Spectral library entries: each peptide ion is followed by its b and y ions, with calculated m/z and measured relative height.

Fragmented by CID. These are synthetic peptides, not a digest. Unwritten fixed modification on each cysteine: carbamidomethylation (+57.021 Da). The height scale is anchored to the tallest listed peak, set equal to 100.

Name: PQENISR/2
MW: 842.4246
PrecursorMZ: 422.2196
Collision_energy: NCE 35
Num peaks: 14
175.12 13 y1
226.12 36 b2
245.14 4 y4++
262.15 12 y2
309.66 3 y5++
355.16 16 b3
373.69 16 y6++
375.24 12 y3
469.20 7 b4
489.28 24 y4
582.29 7 b5
618.32 100 y5
669.32 6 b6
746.38 30 y6

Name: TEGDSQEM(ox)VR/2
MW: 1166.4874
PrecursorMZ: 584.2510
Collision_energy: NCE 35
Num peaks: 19
175.12 4 y1
231.10 29 b2
274.19 8 y2
288.12 4 b3
383.18 3 y6++
403.15 15 b4
421.22 16 y3
469.21 11 y8++
490.18 4 b5
533.73 8 y9++
550.27 23 y4
618.24 5 b6
678.32 12 y5
747.28 7 b7
765.36 30 y6
880.38 9 y7
894.31 4 b8
937.40 100 y8
993.38 7 b9

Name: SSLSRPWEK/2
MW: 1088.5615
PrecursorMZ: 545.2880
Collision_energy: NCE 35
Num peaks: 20
175.07 5 b2
276.16 11 y2
288.16 2 b3
358.20 1 y5++
375.19 4 b4
401.71 10 y6++
407.71 3 b7++
458.26 73 y7++
462.23 5 y3
472.24 21 b8++
501.77 37 y8++
531.29 68 b5
559.29 50 y4
628.34 5 b6
715.39 19 y5
802.42 65 y6
814.42 37 b7
915.50 27 y7
943.46 100 b8
1002.54 2 y8

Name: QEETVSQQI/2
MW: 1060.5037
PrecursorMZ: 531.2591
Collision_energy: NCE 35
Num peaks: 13
258.11 18 b2
260.16 51 y2
387.15 14 b3
388.22 65 y3
475.25 95 y4
488.20 5 b4
587.27 22 b5
674.30 34 b6
675.37 26 y6
802.36 100 b7
804.41 30 y7
930.42 32 b8
933.45 1 y8

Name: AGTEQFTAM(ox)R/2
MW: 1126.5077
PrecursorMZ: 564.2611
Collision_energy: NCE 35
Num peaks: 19
175.12 14 y1
230.11 7 b3
321.16 4 y5++
322.15 18 y2
359.16 25 b4
385.19 11 y6++
393.19 50 y3
449.71 7 y7++
487.21 32 b5
494.24 86 y4
500.23 46 y8++
528.74 11 y9++
634.28 25 b6
641.31 100 y5
735.33 14 b7
769.37 75 y6
806.37 7 b8
898.41 18 y7
953.40 14 b9

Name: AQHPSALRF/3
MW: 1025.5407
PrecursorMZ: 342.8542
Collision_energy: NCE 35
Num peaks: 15
166.09 12 y1
200.10 3 b2
218.14 2 y3++
253.66 2 y4++
261.13 3 b5++
296.65 2 b6++
322.19 3 y2
337.16 100 b3
414.23 27 y7++
431.24 4 b8++
435.27 5 y3
478.26 19 y8++
506.31 10 y4
593.34 6 y5
690.39 3 y6

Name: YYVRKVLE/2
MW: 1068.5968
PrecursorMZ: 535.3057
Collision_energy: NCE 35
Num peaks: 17
261.14 34 y2
327.13 32 b2
355.70 1 b5++
360.21 2 y3
372.24 9 y6++
405.24 22 b6++
426.20 5 b3
453.77 28 y7++
461.78 100 b7++
488.31 7 y4
582.30 8 b4
644.41 19 y5
710.40 25 b5
743.48 60 y6
809.47 73 b6
906.54 7 y7
922.55 15 b7

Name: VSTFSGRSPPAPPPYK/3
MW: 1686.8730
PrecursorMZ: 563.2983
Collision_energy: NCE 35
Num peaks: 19
187.11 4 b2
301.17 8 y5++
385.22 4 y7++
433.74 50 y8++
460.24 15 b9++
477.26 8 y9++
504.28 4 y4
544.28 23 b11++
555.31 15 y10++
583.82 27 y11++
601.33 19 y5
627.34 46 y12++
700.87 42 y13++
735.38 4 b7
751.39 100 y14++
769.42 27 y7
771.39 4 b15++
794.91 31 y15++
822.41 15 b8

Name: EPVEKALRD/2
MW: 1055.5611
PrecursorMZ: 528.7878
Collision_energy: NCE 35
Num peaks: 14
227.10 4 b2
290.15 8 y2
301.68 2 y5++
366.21 5 y6++
403.23 10 y3
415.74 30 y7++
455.21 7 b4
462.27 56 b8++
464.27 100 y8++
474.27 44 y4
602.36 25 y5
654.35 8 b6
731.40 16 y6
830.47 7 y7

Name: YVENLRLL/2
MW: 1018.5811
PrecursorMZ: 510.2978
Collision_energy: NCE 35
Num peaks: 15
245.19 7 y2
263.14 32 b2
379.23 7 y6++
388.21 4 b6++
392.18 7 b3
401.29 20 y3
428.77 2 y7++
444.75 13 b7++
514.37 6 y4
619.31 6 b5
628.41 22 y5
757.46 100 y6
775.41 12 b6
856.53 4 y7
888.49 6 b7